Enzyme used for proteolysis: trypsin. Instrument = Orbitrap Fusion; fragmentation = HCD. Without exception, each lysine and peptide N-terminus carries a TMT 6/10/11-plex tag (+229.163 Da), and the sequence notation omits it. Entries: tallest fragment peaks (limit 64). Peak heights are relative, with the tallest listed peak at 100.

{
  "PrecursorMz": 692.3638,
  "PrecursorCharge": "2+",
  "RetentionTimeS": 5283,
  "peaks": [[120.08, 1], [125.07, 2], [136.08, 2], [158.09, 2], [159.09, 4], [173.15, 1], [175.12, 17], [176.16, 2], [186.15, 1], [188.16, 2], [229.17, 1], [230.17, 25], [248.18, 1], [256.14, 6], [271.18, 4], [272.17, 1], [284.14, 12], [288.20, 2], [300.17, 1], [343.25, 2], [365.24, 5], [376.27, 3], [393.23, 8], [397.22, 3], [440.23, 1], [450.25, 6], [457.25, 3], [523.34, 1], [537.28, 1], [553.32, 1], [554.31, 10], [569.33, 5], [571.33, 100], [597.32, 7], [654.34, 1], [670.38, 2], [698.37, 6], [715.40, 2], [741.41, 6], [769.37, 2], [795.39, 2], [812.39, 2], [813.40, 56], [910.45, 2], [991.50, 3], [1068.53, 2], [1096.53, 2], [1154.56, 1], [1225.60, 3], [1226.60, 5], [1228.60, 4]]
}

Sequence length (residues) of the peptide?
9 amino acid residues.

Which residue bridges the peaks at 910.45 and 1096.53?
The peaks are 186.08 apart, matching tryptophan (W) with residue mass 186.08.

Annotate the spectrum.
- 175.12: y1 +R
- 288.20: y2 +L
- 571.33: y4 +PW
- 991.50: y8
- 393.23: b1 +Y
- 450.25: b2 +G
- 597.32: b3 +F
- 698.37: b4 +T
- 813.40: b5 +D
- 910.45: b6 +P
- 1096.53: b7 +W
- 158.09: y1-NH3
- 271.18: y2-NH3
- 457.25: y3-NH3
- 553.32: y4-H2O
- 554.31: y4-NH3
- 795.39: b5-H2O
- 365.24: a1
- 569.33: a3
- 670.38: a4
- 1068.53: a7
- 256.14: internal PW-CO
- 272.17: internal WL-CO
- 284.14: internal PW
- 300.17: internal WL
- 397.22: internal PWL
- 120.08: imm(F)
- 136.08: imm(Y)
- 159.09: imm(W)
- 230.17: cleaved tag

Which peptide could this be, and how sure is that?
#1 YGFTDPWLR, 99%

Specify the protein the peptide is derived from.
4'-phosphopantetheine phosphatase (CG5828, Q8MRA2), residues 130 to 138; the same sequence is also encoded elsewhere (other genes: 1).